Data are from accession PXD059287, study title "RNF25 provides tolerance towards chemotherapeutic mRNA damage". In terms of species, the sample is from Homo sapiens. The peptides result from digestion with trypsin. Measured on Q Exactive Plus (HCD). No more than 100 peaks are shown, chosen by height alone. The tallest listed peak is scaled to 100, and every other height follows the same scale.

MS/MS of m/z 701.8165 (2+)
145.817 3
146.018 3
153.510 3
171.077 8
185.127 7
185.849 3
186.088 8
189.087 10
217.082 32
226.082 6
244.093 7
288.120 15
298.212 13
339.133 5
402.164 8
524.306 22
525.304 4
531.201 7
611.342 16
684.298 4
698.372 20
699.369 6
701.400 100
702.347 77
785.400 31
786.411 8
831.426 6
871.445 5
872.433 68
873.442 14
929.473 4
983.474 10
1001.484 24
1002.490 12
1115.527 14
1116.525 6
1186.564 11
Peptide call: TDANESSSSPEIR[Label:13C(6)15N(4)]
Match probability: 99%
Modified residues: a heavy SILAC label on R13 | Elemental formula: C48[13C]6H89N13[15N]4O26 | Calculated mass: 1401.6247 Da | Intensity explained: 60% | Bond coverage: 10 of 12 | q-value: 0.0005 | Protein's organism: Homo sapiens | Measured neutral mass: 1401.618 Da
Labelled peaks: 872.433: y8, 217.082: b2, 785.400: y7, 1001.484: y9, 524.306: y4, 698.372: y6, 611.342: y5, 288.120: b3, 1115.527: y10, 873.442: y8 isotope, 298.212: y2, 1002.490: y9 isotope, 1186.564: y11, 983.474: y9-H2O, 189.087: a2, 402.164: b4, 186.088: AN internal, 244.093: NE internal, 531.201: b5, 185.127: y1, 1116.525: y10 isotope, 226.082: NE-H2O internal